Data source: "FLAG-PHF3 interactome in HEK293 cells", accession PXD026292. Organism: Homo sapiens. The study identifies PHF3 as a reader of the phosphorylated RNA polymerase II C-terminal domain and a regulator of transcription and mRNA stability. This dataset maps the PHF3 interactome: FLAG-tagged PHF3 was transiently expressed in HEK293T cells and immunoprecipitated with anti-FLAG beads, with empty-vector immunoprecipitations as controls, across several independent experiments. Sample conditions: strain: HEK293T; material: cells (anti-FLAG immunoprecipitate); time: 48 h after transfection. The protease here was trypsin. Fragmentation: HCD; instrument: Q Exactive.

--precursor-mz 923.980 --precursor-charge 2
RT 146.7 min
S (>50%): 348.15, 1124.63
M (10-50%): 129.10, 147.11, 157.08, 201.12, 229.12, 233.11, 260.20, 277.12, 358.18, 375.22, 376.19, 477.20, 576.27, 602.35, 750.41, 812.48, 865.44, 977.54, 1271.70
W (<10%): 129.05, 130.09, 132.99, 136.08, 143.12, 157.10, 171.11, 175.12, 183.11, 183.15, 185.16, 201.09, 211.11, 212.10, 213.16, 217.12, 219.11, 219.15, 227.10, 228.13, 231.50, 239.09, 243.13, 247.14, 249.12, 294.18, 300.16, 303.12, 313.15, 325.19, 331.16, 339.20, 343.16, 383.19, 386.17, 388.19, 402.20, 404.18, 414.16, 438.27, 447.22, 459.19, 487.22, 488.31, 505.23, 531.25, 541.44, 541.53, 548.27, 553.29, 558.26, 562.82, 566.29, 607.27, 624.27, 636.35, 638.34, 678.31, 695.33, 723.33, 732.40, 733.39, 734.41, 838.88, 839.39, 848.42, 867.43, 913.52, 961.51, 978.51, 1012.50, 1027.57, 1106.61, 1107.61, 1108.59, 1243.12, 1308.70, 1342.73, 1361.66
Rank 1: EVFEAFPNTPINIDIK
Estimated probability: 99%
Elemental formula: C86H131N19O26
Source protein: Lysophospholipase D GDPD1 (GDPD1, Q8N9F7)
Location: 138-153
Taxon: Homo sapiens
Order not shown by the fragments: E1-V2, P10-I11
Annotation: y10 1124.63; int FEA 348.15; int FE 277.12; y7 812.48; a2 201.12; y11 1271.70; b3 376.19; y1 147.11; b2 229.12; y2 260.20; b5 576.27; y5 602.35; b3-H2O 358.18; y1-H2O 129.10; y3 375.22; b5-H2O 558.26; y8 913.52; int PINID 553.29; y10-NH3 1107.61; b4-H2O 487.22; a5 548.27; y9 1027.57; int EA 201.09; int VFEA 447.22; y12 1342.73; y1-NH3 130.09; b4 505.23; int FE-CO 249.12; y10(2+) 562.82; y10-H2O 1106.61; int PNT 313.15; int VF 247.14; int PN 212.10; int PIN 325.19; b6 723.33; b2-H2O 211.11; int PINI 438.27; y4 488.31; int IN 228.13; int AF 219.11; int VF-CO 219.15; int NID 343.16